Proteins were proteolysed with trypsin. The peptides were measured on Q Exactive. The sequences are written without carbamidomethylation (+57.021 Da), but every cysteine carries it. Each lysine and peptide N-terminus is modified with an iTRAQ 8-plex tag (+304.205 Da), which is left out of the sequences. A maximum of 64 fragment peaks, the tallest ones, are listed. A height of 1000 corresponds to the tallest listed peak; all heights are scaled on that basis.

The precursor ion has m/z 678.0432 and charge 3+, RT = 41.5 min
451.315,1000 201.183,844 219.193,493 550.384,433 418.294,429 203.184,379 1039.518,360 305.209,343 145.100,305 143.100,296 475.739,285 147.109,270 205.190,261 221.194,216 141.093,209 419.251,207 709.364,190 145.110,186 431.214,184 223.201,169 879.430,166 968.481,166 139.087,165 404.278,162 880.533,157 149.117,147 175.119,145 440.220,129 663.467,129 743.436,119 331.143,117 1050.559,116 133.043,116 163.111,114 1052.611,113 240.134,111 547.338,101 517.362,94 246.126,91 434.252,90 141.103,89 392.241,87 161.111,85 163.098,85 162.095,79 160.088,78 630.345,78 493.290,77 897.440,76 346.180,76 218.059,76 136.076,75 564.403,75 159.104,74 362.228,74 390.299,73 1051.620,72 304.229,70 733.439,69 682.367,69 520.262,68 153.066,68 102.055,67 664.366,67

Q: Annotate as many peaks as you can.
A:
102.06	imm(E)
133.04	imm(C(cam))
305.21	cleaved tag
331.14	internal-LGC
392.24	b1
451.32	y1
493.29	b2
550.38	y2
663.47	y3
709.36	b4
879.43	b6-18
897.44	b6
968.48	b7
1039.52	b8

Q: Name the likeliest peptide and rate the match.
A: STSESTAALGCLVK
Posterior probability: 0.99
Could also be: none